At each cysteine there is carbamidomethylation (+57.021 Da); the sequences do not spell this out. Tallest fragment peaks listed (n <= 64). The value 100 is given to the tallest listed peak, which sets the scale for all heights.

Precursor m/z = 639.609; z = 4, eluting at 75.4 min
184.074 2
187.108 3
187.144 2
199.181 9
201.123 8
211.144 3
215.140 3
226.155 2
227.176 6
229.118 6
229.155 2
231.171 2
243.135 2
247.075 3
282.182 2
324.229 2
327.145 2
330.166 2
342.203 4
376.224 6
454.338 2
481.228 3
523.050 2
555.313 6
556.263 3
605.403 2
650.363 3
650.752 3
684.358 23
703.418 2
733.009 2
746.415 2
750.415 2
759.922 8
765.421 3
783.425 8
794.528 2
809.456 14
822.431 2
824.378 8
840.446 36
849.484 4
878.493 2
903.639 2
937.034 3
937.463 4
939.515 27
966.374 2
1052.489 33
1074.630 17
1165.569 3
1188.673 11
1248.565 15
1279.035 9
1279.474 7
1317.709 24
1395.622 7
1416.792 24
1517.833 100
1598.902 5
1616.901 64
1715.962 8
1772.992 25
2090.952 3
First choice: KPSEIEVGVVTVENPKFRILTEA (confidence 0.99)
PTMs: none
Monoisotopic mass: 2554.4007 Da
Explained intensity: 72%
Protein: Proteasome subunit alpha type-6 (PSMA6, P60900)
Location: 211-233
Protein's organism: Homo sapiens
Measured neutral mass: 2554.407 Da
Order not shown by the fragments: K1-P2, S3-I5, P15-K16, F17-A23
Labelled peaks: internal LT-CO 187.144 | internal IL-CO 199.181 | internal VT 201.123 | internal LT 215.140 | b2 226.155 | internal IL 227.176 | internal EV 229.118 | internal EI 243.135 | internal SEI 330.166 | internal IEV 342.203 | b5 555.313 | internal PSEIE 556.263 | y11-H2O(2+) 650.363 | b6 684.358 | y13-H2O(2+) 750.415 | b7-H2O 765.421 | b7 783.425 | b8-H2O 822.431 | b8 840.446 | y7 849.484 | y16-NH3(2+) 878.493 | b9 939.515 | y9 1074.630 | y10 1188.673 | y11 1317.709 | y12 1416.792 | y13 1517.833 | y14-H2O 1598.902 | y14 1616.901 | y15 1715.962 | y16 1772.992

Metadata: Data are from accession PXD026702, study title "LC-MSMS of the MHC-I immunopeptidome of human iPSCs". Sampled organism(s): Homo sapiens. The study profiles MHC class I-presented peptides of human induced pluripotent stem cells to find pluripotency-associated peptides that could serve as shared tumor-specific antigens. Three iPSC lines were analysed either untreated or after interferon gamma treatment to raise MHC-I levels, each in two technical injections. Conditions of this sample: strain: Fibro-iPSC; material: cells; treatment: untreated; extract: MHC class I immunoprecipitation (W6/32). Sample preparation did not include digestion with a protease. The peptides were measured on Q Exactive HF.